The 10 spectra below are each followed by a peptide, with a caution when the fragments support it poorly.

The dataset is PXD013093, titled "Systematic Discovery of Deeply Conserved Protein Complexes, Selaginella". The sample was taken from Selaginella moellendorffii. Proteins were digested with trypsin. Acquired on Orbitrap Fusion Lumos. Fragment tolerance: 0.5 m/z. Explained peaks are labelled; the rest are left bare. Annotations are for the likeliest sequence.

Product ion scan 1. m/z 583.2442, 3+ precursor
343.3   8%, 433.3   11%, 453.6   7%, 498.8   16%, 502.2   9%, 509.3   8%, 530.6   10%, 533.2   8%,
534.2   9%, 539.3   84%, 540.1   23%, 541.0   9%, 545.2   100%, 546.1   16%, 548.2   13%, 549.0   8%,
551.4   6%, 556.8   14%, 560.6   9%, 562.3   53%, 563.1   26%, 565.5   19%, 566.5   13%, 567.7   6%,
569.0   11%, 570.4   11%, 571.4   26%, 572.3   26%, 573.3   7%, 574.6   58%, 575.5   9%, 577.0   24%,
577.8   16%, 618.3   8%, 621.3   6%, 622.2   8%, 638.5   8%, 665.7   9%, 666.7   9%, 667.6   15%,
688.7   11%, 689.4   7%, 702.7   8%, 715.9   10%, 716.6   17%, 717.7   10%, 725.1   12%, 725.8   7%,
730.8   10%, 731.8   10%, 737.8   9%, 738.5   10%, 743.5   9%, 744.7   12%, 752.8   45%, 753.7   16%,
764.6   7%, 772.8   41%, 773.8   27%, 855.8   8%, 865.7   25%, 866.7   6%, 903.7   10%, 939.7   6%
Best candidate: unidentified

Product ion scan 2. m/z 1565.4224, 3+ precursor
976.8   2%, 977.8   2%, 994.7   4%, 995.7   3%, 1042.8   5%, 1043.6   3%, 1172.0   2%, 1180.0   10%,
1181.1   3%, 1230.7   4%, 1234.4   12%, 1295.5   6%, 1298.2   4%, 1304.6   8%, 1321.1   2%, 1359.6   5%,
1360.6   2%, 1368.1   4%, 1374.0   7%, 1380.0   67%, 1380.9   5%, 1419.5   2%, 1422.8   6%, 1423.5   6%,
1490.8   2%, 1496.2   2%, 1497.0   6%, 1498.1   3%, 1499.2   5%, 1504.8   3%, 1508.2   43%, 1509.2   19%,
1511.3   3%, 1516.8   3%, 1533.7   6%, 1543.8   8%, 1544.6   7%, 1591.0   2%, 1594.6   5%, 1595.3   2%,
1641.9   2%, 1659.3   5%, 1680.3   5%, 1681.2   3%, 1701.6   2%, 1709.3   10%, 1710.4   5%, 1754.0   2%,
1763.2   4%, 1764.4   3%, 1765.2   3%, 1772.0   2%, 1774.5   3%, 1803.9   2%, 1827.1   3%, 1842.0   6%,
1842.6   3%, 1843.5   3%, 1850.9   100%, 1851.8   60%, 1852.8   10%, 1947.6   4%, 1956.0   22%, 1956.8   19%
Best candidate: no confident match

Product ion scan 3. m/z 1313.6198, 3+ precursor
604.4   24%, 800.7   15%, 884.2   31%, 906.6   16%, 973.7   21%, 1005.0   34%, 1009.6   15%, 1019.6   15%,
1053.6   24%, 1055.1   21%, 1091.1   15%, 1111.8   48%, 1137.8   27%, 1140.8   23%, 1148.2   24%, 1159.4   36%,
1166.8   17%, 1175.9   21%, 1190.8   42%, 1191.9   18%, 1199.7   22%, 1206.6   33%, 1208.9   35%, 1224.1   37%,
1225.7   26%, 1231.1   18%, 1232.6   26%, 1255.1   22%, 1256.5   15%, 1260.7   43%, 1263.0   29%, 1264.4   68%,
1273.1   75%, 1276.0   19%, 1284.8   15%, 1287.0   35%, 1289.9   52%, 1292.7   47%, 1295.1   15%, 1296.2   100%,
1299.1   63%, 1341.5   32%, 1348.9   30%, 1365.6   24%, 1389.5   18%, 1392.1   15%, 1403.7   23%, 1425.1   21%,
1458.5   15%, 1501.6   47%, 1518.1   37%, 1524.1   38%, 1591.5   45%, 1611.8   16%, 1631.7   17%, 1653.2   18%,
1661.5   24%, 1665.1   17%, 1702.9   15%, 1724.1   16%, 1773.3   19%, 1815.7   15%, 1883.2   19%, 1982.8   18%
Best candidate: none found

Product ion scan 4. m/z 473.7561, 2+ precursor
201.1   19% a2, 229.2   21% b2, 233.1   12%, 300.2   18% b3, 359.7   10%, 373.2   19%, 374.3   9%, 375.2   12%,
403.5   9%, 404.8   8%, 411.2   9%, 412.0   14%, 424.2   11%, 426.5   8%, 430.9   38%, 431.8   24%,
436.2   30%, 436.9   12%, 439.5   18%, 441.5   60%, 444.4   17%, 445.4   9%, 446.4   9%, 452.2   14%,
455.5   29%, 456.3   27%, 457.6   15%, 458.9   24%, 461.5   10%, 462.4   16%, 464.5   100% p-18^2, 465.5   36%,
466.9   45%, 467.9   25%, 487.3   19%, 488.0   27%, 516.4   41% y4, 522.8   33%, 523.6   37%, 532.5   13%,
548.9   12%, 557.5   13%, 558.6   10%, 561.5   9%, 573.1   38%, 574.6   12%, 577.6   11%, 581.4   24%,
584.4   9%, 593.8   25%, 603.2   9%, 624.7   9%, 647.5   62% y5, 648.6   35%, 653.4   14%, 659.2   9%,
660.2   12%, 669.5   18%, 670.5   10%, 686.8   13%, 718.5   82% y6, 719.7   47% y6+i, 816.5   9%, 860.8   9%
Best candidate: DLAMEVLR
Reliability: very weak, 30%

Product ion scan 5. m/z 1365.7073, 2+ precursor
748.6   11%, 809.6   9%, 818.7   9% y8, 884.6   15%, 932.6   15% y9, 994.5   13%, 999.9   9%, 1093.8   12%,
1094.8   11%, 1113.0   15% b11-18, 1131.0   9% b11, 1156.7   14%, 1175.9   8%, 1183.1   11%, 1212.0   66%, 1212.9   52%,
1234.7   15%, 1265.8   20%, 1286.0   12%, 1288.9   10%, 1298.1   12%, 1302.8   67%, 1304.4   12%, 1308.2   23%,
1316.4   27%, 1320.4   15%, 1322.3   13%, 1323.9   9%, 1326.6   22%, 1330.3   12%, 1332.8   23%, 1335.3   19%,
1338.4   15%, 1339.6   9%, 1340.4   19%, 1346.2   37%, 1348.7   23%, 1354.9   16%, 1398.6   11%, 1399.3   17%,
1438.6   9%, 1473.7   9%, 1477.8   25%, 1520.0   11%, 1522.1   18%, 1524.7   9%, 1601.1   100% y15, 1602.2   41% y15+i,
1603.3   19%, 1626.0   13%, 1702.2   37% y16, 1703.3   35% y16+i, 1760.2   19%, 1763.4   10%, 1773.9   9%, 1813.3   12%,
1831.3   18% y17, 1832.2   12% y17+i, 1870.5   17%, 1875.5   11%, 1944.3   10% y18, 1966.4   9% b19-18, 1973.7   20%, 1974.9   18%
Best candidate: ITAATLSELETPSELLENAGSIVDTR
Reliability: weak, 60%

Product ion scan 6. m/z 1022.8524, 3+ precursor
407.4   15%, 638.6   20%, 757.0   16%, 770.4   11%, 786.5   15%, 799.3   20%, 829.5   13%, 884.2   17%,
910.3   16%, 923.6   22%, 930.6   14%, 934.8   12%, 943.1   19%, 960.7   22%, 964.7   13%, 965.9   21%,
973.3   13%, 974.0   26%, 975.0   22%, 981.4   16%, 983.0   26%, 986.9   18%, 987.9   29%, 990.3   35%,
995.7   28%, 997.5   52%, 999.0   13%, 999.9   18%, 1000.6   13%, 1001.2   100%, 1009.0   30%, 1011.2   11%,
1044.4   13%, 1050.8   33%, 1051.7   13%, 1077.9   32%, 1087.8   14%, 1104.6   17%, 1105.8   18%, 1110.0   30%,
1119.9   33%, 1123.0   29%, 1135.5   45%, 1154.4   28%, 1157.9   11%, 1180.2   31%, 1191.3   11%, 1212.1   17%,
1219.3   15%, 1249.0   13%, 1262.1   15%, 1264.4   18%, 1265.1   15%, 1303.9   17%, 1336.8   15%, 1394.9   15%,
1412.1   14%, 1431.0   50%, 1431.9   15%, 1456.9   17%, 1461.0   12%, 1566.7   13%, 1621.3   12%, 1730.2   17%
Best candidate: no confident match

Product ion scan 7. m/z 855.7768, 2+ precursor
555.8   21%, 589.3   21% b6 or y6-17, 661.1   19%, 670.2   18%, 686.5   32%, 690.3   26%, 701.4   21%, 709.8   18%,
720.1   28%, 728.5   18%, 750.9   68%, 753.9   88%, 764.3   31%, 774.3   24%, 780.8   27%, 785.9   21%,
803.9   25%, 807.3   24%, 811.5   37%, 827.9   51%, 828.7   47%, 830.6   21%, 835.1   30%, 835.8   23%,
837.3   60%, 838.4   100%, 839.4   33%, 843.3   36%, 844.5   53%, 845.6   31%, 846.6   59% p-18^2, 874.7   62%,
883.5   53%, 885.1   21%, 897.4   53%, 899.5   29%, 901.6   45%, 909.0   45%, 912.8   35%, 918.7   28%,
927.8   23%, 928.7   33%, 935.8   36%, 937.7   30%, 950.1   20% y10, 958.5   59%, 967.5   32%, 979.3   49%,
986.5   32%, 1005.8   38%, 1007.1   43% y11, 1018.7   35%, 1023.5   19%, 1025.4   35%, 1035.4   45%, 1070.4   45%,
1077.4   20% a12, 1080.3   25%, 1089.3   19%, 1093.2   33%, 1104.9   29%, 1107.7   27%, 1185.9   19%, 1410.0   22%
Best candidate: EDDGGDDGGDDGDGGDDK
Reliability: weak, 60%

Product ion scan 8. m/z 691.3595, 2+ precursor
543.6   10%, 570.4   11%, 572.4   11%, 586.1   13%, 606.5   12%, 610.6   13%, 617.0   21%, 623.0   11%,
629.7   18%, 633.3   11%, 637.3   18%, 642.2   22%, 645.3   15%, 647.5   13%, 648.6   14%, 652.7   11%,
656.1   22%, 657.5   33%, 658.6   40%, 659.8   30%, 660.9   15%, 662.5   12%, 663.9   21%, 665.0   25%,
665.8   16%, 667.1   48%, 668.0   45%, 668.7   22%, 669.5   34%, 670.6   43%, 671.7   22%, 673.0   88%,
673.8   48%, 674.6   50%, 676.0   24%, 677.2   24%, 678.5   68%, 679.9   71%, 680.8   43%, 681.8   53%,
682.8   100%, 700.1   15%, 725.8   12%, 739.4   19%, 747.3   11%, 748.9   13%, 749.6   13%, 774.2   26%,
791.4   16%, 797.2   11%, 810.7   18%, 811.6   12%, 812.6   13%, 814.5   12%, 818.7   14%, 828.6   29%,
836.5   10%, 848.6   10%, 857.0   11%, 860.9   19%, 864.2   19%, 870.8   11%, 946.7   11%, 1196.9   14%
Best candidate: not identified

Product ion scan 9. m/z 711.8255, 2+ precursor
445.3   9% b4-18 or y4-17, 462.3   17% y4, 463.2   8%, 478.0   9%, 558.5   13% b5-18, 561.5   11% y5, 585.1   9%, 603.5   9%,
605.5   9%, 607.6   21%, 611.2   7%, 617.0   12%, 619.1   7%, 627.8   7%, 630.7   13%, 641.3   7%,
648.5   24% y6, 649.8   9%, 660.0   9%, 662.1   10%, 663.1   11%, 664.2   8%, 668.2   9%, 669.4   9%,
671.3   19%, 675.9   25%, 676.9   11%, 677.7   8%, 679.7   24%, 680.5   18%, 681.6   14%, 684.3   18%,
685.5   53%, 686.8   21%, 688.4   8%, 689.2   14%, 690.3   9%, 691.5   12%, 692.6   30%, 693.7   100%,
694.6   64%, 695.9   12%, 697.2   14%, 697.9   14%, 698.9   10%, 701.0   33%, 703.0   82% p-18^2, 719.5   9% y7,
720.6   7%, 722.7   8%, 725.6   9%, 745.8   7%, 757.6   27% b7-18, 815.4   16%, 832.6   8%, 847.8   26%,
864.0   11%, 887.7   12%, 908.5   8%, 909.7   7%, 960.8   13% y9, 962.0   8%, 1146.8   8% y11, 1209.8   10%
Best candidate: EM(+15.99)GELQASVDAEK
Reliability: moderate, 75%

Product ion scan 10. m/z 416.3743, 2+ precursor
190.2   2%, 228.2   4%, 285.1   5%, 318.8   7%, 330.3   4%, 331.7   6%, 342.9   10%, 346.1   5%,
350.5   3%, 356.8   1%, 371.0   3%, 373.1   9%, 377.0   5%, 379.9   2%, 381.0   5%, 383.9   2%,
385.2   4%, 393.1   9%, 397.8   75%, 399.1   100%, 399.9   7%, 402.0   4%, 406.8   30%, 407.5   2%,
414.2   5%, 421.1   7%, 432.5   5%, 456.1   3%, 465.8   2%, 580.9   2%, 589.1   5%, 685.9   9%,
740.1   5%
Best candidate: no confident match